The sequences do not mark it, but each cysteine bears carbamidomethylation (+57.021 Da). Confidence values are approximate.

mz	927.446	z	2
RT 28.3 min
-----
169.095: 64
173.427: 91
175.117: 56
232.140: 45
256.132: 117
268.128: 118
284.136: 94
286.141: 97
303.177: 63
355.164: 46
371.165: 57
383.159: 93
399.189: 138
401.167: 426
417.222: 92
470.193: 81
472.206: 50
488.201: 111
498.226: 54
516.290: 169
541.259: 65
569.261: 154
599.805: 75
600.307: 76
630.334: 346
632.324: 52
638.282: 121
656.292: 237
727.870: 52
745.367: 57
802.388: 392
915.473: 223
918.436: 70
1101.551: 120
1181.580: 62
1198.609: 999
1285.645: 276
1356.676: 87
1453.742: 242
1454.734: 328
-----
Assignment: [Formyl]-KEDPASPWLGDNVNAGR
How sure: strong, 85%
Also possible: K[Formyl]EDPASPWLGDNVNAGR (very weak, 5%)
Modifications: formylation on the N-terminus | Formula: C79H120N24O28 | Theoretical neutral mass: 1852.8704 Da | Explained intensity: 85% | Bond coverage: 15 of 16 | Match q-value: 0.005 | Organism: Fusobacterium nucleatum
Annotation for the first candidate:
175.117: y_1+
232.140: y_2+
256.132: int. PAS
268.128: b_2-H2O+
286.141: b_2+
303.177: y_3+
383.159: b_3-H2O+
401.167: b_3+
417.222: y_4+
498.226: b_4+
516.290: y_5+
569.261: b_5+
599.805: y_11++
600.307: y_11++ isotope
630.334: y_6+
638.282: b_6-H2O+
656.292: b_6+
745.367: y_7+
802.388: y_8+
915.473: y_9+
918.436: p-H2O++
1101.551: y_10+
1181.580: y_11-NH3+
1198.609: y_11+
1285.645: y_12+
1356.676: y_13+
1453.742: y_14+
1454.734: y_14+ isotope

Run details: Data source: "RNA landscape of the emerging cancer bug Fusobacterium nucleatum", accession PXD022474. Source species: Fusobacterium nucleatum subsp. nucleatum ATCC 23726. Sample details: strain: ATCC 23726. Enzyme: trypsin. Instrument = Orbitrap Fusion; fragmentation = HCD.